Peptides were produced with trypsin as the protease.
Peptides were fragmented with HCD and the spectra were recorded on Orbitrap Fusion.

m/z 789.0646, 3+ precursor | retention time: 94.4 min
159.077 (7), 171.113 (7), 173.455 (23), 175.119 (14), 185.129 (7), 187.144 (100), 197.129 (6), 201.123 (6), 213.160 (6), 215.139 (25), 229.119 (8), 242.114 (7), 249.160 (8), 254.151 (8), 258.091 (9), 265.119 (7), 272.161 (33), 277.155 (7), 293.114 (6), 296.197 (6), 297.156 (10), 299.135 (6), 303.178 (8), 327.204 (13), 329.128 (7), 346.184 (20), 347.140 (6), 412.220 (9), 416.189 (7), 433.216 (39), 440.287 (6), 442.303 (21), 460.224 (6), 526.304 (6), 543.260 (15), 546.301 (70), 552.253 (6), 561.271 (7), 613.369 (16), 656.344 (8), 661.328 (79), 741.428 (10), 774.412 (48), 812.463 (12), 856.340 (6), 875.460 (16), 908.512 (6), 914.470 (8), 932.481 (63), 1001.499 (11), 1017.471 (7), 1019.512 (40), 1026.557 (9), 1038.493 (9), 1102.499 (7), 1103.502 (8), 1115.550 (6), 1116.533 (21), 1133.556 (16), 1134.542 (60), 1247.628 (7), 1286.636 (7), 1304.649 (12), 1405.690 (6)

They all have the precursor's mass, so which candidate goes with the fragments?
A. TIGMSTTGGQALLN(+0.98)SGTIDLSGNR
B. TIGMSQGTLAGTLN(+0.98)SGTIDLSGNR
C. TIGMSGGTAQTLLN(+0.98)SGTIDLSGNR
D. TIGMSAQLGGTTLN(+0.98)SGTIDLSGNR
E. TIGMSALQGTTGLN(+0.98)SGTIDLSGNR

Choice E (TIGMSALQGTTGLN(+0.98)SGTIDLSGNR).

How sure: probable
Alternative assignments: TIGMSALQGTTGLNSGTIDLSGNR at M+1 - unlikely
Fragment ions (best match):
| m/z | ion |
|---|---|
| 159.077 | internal SA |
| 171.113 | internal IG |
| 175.119 | y1 |
| 185.129 | internal AL |
| 187.144 | a2 |
| 197.129 | b2-H2O |
| 201.123 | internal LS |
| 215.139 | b2 |
| 229.119 | internal LN(+0.98) |
| 254.151 | b3-H2O |
| 272.161 | b3 |
| 346.184 | y3 |
| 347.140 | internal GMSA |
| 416.189 | y4-NH3 |
| 433.216 | y4 |
| 543.260 | b6-H2O |
| 546.301 | y5 |
| 561.271 | b6 |
| 656.344 | b7-H2O |
| 661.328 | y6 |
| 774.412 | y7 |
| 875.460 | y8 |
| 914.470 | y9-H2O |
| 932.481 | y9 |
| 1001.499 | y10-H2O |
| 1019.512 | y10 |
| 1116.533 | y11-H2O |
| 1134.542 | y11 |
| 1247.628 | y12 |
| 1286.636 | y13-H2O |
| 1304.649 | y13 |
| 1405.690 | y14 |